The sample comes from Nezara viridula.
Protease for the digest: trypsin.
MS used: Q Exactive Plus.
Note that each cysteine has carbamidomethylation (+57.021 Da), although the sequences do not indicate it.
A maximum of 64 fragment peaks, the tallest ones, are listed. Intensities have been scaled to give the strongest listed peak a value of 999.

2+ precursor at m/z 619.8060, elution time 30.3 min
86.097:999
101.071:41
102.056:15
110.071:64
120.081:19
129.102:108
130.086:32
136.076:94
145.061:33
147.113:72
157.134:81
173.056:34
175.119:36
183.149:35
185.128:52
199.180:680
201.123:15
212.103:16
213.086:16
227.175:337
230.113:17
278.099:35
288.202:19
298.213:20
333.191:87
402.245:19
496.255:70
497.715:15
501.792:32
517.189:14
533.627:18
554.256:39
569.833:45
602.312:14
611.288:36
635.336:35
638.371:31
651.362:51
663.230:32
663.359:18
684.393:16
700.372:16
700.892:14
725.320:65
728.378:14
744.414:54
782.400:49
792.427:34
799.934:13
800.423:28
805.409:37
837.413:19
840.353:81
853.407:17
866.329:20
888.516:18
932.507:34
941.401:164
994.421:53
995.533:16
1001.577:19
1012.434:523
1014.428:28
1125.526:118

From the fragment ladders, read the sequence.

A neutral mass of 1237.597 Da follows from the precursor at m/z 619.8060 with charge 2+.

y ladder as read from the C-terminus, with water plus a proton (19.018) as the base:
y1 147.113: +128.095 = K
y2 333.191: +186.078 = W
y3 496.255: +163.064 = Y
y4 611.288: +115.033 = D
y5 725.320: +114.032 = N
y6 840.353: +115.033 = D
y7 941.401: +101.048 = T
y8 1012.434: +71.033 = A
y9 1125.526: +113.092 = L/I
Last y ion to MH+: 113.08 = L/I

b ions read from the N-terminal end; the starting point is a proton (1.007):
b2 227.175: +226.168 = a mass that would fit L/I + L/I
b3 298.213: +71.038 = A

ILATDNDYWK, calculated mass 1237.598 Da, is the peptide that was matched. The ladders do not distinguish L from I.

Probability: 99%
Fragment assignments:
m/z 86.097: immonium L/I
m/z 199.180: a2
m/z 1012.434: y8
m/z 227.175: b2
m/z 941.401: y7
m/z 1125.526: y9
m/z 129.102: y1-H2O
m/z 136.076: immonium Y
m/z 333.191: y2
m/z 840.353: y6
m/z 157.134: internal-LA-CO
m/z 147.113: y1
m/z 496.255: y3
m/z 725.320: y5
m/z 994.421: y8-H2O
m/z 185.128: internal-LA
m/z 554.256: y9-H2O^2
m/z 611.288: y4
m/z 130.086: y1-NH3
m/z 298.213: b3
m/z 497.715: y8-H2O^2